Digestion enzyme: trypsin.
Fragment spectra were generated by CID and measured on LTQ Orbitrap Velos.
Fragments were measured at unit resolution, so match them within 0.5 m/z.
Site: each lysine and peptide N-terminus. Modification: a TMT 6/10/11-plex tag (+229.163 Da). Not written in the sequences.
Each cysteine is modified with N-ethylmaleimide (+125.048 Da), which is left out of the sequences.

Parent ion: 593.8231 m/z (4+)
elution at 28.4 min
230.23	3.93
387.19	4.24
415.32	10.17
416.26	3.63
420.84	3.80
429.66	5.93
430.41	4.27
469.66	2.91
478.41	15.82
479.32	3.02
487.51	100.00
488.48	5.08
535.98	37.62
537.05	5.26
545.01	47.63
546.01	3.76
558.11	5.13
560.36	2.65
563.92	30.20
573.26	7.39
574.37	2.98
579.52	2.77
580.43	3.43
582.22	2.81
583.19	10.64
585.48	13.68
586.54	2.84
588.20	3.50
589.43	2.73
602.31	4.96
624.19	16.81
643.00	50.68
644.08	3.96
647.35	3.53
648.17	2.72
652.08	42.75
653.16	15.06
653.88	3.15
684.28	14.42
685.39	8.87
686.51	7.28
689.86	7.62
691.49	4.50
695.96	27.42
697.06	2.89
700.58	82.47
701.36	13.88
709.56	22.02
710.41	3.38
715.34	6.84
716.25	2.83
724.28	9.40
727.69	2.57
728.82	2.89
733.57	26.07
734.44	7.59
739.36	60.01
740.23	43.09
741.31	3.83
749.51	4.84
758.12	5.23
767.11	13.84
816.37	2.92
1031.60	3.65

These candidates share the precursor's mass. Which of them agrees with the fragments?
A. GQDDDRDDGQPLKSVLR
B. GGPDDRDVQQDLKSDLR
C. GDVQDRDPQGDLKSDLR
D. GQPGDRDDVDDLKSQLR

Option D. Matches (b and y ions) = 11 for A, 5 for B, 5 for C and 21 for D.

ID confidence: 0.99
Explained peaks: y6(2+) = 487.51; y7(2+) = 545.01; y9(2+) = 652.08; y10(2+) = 709.56; y11(2+) = 767.11; y12(3+) = 563.92; b2 = 415.32; b5 = 684.28; b7(2+) = 478.41; b8(2+) = 535.98; b9(2+) = 585.48; b10(2+) = 643.00; b11(2+) = 700.58; b13(3+) = 624.19; b16(3+) = 733.57; a2 = 387.19; b15(3+) or y16(3+) = 695.96